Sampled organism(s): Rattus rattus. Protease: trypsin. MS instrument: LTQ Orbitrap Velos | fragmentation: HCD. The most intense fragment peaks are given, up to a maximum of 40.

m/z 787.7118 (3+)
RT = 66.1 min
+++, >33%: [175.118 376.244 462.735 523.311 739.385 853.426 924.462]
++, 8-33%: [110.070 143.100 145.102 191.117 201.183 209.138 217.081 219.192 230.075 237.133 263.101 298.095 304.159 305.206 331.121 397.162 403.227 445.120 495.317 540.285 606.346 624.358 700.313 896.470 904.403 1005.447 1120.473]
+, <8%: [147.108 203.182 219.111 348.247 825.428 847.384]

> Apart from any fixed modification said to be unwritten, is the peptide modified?
Yes. What should be reported: an iTRAQ 8-plex tag on the N-terminus and carbamidomethylation on C14.

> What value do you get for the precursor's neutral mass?
(m/z − 1.00728) × 3 = 2360.114 Da.

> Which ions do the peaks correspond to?
- 175.118: y1
- 304.159: y2
- 403.227: y3
- 540.285: y4
- 700.313: y5
- 847.384: y6
- 904.403: y7
- 1005.447: y8
- 1120.473: y9
- 376.244: b1
- 523.311: b2
- 624.358: b3
- 739.385: b4
- 853.426: b5
- 924.462: b6
- 606.346: b3-H2O
- 348.247: a1
- 495.317: a2
- 825.428: a5
- 896.470: a6
- 191.117: int AF-CO
- 209.138: int HV-CO
- 217.081: int TD
- 219.111: int AF
- 230.075: int DN
- 237.133: int HV
- 263.101: int FD
- 298.095: int C(cam)H
- 331.121: int TDN
- 397.162: int C(cam)HV
- 110.070: immonium H
- 305.206: intact tag

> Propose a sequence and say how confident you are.
(itraq8)-AFTDNAVAFDTGFC(cam)HVER
Match probability: 99%

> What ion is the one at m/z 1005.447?
The m/z 1005.447 peak is y8, meaning the last 8 residues (TGFCHVER), charge 1+.

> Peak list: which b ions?
b1, b2, b3, b4, b5 and b6.

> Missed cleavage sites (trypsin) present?
No.